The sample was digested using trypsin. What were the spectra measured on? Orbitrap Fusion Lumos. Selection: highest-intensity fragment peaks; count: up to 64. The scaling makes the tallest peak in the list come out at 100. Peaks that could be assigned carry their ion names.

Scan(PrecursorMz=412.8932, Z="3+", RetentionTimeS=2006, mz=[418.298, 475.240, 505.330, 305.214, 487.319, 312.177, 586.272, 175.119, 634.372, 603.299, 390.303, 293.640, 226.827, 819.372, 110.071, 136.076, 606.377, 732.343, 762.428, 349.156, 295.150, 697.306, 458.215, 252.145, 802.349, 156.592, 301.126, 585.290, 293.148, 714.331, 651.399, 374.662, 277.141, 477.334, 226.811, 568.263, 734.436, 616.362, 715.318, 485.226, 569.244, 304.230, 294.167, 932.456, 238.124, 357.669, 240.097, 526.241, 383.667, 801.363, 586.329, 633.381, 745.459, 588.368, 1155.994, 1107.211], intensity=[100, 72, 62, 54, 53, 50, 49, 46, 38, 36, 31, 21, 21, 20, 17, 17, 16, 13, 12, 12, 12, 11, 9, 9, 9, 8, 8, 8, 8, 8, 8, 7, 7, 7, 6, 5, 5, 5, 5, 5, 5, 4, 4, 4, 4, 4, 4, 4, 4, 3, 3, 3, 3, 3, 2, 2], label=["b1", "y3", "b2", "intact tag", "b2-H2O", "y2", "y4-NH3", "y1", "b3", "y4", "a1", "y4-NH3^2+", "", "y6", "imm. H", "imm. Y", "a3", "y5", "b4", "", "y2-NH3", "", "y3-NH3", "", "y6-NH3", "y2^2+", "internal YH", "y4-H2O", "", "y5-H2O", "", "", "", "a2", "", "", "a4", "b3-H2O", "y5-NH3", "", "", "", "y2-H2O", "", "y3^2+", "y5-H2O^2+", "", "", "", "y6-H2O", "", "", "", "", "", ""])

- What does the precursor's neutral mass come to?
  By the relation M = (m/z − 1.00728) × 3, M is 1235.658 Da.

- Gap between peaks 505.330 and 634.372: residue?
  Subtraction gives 129.042, which matches the residue mass of glutamate (E) (129.043).

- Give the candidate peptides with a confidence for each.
  [TMTpro]-LSEQYHR
Conf.: 0.99

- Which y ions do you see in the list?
  y1, y2, y3, y4, y5 and y6.

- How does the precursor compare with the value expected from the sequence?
  Taking 412.8934 as the calculated m/z, the error equals -0.4 ppm.

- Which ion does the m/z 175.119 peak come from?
  m/z 175.119 represents y1, namely the last residue (R), charge 1+.

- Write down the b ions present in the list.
  b1, b2, b3 and b4.